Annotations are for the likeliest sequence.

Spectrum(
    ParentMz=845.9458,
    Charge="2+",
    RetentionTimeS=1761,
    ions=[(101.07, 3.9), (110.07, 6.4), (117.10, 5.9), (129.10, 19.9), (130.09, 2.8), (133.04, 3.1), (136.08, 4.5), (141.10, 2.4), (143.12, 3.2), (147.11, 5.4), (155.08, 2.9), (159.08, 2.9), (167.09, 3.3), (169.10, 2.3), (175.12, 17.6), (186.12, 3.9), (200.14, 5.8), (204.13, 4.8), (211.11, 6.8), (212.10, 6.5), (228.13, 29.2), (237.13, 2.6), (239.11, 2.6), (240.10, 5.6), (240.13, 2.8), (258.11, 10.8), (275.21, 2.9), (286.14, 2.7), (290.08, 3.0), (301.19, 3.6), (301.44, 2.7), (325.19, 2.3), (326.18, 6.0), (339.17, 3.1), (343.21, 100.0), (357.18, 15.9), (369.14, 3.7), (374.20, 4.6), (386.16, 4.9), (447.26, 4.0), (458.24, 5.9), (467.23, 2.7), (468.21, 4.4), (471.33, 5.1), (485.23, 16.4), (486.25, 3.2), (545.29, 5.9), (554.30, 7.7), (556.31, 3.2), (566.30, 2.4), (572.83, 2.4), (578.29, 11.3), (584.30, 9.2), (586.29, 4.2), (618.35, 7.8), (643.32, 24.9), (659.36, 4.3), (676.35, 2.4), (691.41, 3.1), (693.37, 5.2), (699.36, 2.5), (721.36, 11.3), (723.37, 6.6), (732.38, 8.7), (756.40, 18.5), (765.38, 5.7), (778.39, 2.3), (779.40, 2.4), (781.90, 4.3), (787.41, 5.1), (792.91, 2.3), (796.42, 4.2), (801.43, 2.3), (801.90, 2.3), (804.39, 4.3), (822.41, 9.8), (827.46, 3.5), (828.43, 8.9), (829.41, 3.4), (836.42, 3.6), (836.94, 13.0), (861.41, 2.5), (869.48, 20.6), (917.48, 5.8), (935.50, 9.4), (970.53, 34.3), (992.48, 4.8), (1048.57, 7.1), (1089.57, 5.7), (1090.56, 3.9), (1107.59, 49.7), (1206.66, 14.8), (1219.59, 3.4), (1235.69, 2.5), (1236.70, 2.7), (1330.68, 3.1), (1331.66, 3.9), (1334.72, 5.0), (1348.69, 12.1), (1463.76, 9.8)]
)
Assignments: y(1) +R (175.12) | y(3) +PA (343.21) | y(4) +D (458.24) | y(5) +Q (586.29) | y(6) +G (643.32) | y(7) +L (756.40) | y(8) +L (869.48) | y(9) +T (970.53) | y(10) +H (1107.59) | y(10)^2+ (554.30) | y(11) +V (1206.66) | y(12) +Q (1334.72) | y(13) +E (1463.76) | y(13)^2+ (732.38) | y(14)^2+ +Q (796.42) | b(2) +VQ (228.13) | b(3) +E (357.18) | b(4) +Q (485.23) | b(5) +V (584.30) | b(6) +H (721.36) | b(7) +T (822.41) | b(8) +L (935.50) | b(9) +L (1048.57) | b(12) +GQD (1348.69) | b(13)^2+ +P (723.37) | y(3)-NH3 (326.18) | y(10)-H2O (1089.57) | y(10)-NH3 (1090.56) | y(10)-H2O^2+ (545.29) | y(14)-H2O^2+ (787.41) | b(2)-NH3 (211.11) | b(3)-H2O (339.17) | b(4)-H2O (467.23) | b(4)-NH3 (468.21) | b(5)-H2O (566.30) | b(7)-H2O (804.39) | b(8)-H2O (917.48) | b(12)-H2O (1330.68) | b(12)-NH3 (1331.66) | a(2) (200.14) | a(5) (556.31) | a(6) (693.37) | parent-H2O^2+ (836.94) | internal PA-CO (141.10) | internal PA (169.10) | internal VH (237.13) | internal HT (239.11) | internal QE-H2O (240.10) | internal QE (258.11) | immonium Q (101.07) | immonium H (110.07)
Candidate sequences:
* VQEQVHTLLGQDPAR (near certain)
Modifications: none
Calculated mass: 1689.8798 Da
Error: -1.6 ppm
Share of listed intensity explained: 74%
Bond coverage: 14 of 14
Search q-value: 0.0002
From protein: Cytoskeleton associated protein 4 (CKAP4, F6VUR4)
Position in protein: 490-504
Taxon: Equus caballus
Observed mass: 1689.877 Da

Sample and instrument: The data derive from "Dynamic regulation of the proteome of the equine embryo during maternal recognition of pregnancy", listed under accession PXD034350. The sample was sourced from Equus caballus. Conditions of this sample: material: embryo (conceptus). Proteins were cut into peptides with trypsin. Recorded with HCD fragmentation (instrument: Q Exactive HF).